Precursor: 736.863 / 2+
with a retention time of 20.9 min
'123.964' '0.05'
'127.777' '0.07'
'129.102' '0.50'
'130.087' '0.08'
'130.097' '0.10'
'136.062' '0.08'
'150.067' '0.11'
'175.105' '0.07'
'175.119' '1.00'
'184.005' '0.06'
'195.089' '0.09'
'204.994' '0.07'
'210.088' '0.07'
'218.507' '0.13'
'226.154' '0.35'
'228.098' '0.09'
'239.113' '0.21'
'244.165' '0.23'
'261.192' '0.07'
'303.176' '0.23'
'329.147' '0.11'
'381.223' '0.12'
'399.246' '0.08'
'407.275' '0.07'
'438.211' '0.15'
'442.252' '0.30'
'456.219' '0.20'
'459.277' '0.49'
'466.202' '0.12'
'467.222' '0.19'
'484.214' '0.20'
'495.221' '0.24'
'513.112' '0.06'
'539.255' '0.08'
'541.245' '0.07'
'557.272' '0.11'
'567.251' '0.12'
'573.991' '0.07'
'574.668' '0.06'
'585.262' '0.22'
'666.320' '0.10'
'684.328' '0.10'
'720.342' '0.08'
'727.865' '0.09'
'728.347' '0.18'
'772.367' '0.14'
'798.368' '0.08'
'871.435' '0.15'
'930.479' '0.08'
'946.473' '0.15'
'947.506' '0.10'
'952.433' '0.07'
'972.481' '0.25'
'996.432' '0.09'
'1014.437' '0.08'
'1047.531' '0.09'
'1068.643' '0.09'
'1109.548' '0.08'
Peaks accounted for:
y1 175.119
y3 459.277
b5 484.214
b6 585.262
b7 684.328
b8 798.368
b10 1014.437
y3-NH3 442.252
y4-NH3 557.272
y6-NH3 772.367
y7-NH3 871.435
y8-NH3 972.481
y9-NH3 1109.548
b3-H2O 228.098
b4-H2O 329.147
b5-H2O 466.202
b6-H2O 567.251
b7-H2O 666.320
b10-H2O 996.432
a5 456.219
parent-H2O++ 727.865
parent-NH3++ 728.347
int. TH 239.113
Putative peptide: GSTTHTVNTDQRR, probability 99%
Elemental formula: C57H97N23O23
Matched intensity: 52%
Cleavages seen: 6 of 12
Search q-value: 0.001
Cleavage: one end was not made by the enzyme

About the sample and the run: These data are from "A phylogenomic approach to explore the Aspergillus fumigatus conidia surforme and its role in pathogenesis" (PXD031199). Sample conditions: material: conidial surface peptides (trypsin shaving); medium: potato dextrose agar. Protein cleavage by trypsin. The experiment used Q Exactive HF as its mass spectrometer.